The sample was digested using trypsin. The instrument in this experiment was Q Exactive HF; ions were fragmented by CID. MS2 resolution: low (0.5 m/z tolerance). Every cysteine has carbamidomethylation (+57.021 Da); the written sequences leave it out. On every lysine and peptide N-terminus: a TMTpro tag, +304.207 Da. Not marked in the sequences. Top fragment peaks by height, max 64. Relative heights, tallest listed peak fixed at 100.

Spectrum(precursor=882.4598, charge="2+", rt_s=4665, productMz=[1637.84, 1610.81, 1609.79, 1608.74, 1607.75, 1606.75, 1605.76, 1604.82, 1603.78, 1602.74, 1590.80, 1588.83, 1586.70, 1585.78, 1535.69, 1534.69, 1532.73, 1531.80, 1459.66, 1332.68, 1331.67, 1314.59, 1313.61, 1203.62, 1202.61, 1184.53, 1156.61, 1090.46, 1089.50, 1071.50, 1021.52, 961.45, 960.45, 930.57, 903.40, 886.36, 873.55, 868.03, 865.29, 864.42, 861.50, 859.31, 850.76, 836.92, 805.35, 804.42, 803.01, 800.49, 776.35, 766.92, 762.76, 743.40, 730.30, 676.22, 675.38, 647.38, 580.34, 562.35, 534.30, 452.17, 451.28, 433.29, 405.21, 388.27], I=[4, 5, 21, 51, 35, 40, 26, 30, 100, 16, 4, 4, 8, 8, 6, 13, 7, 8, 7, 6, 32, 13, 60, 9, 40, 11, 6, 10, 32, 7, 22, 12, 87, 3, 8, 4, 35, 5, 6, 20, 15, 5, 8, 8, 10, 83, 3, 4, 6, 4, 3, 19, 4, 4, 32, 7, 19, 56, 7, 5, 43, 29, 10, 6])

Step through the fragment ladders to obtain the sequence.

From precursor m/z 882.4598 and charge 2+, the neutral mass comes to 1762.905 Da.

y fragments, read from the C-terminus, starting with one water and one proton (19.018):
y1 451.28: +432.26 = K(+304.21)
y2 580.34: +129.06 = E
y3 743.40: +163.06 = Y
y4 903.40: +160.00 = C(+57.02)
y5 960.45: +57.05 = G
y6 1089.50: +129.05 = E
y7 1202.61: +113.11 = L/I
y8 1331.67: +129.06 = E
MH+ exceeds the last y ion by 432.24, corresponding to Q with the terminal +304.21

The b series is read from the N-terminus and starts from a proton (1.007):
b1 433.29: +432.28 = Q with the terminal +304.21
b2 562.35: +129.06 = E
b3 675.38: +113.03 = L/I
b4 804.42: +129.04 = E
b5 861.50: +57.08 = G
b6 1021.52: +160.02 = C(+57.02)
b7 1184.53: +163.01 = Y
b8 1313.61: +129.08 = E
Gap from the last b ion to MH+ - H2O: 432.29 = K(+304.21)

Assigned peptide QELEGCYEK, theoretical mass 1762.906 Da. The ladders do not distinguish L from I.

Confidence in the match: 0.99
Peak labels: 405.21 is a1; 433.29 is b1; 451.28 is y1; 452.17 is y1 iso1; 534.30 is a2; 562.35 is b2; 580.34 is y2; 647.38 is a3; 675.38 is b3; 676.22 is b3 iso1; 743.40 is y3; 776.35 is a4; 804.42 is b4; 805.35 is b4 iso1; 861.50 is b5; 873.55 is prec-H2O²⁺; 886.36 is y4-NH3; 903.40 is y4; 960.45 is y5; 961.45 is y5 iso1; 1021.52 is b6; 1071.50 is y6-H2O; 1089.50 is y6; 1090.46 is y6 iso1; 1156.61 is a7; 1184.53 is b7; 1202.61 is y7; 1203.62 is y7 iso1; 1313.61 is b8; 1331.67 is y8; 1332.68 is y8 iso1